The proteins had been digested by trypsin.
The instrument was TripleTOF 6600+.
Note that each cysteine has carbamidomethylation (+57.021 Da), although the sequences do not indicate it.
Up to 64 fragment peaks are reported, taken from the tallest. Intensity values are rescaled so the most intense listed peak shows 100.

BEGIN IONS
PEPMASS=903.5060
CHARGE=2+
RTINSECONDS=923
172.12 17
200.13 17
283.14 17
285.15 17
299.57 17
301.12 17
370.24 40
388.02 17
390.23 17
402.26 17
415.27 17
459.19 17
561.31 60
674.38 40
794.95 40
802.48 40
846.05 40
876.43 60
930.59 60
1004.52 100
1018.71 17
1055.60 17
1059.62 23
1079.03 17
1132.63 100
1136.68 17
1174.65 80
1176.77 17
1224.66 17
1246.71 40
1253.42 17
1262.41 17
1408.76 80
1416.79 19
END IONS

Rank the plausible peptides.
1. LGNIYLKKEDLETAAK (0.99)

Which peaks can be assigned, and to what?
390.23 y4, 561.31 b5, 674.38 b6, 802.48 b7, 876.43 y8, 930.59 b8, 1004.52 y9, 1059.62 b9, 1132.63 y10, 1174.65 b10, 1408.76 y12, 1416.79 b12

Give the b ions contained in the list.
b5, b6, b7, b8, b9, b10 and b12.

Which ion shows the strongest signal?
The peak at m/z 1004.52 comes from y9, that is, the last 9 residues (KEDLETAAK), charge 1+.

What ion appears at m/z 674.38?
The ion b6 accounts for m/z 674.38: the first 6 residues (LGNIYL), charge 1+.

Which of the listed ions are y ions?
y4, y8, y9, y10 and y12.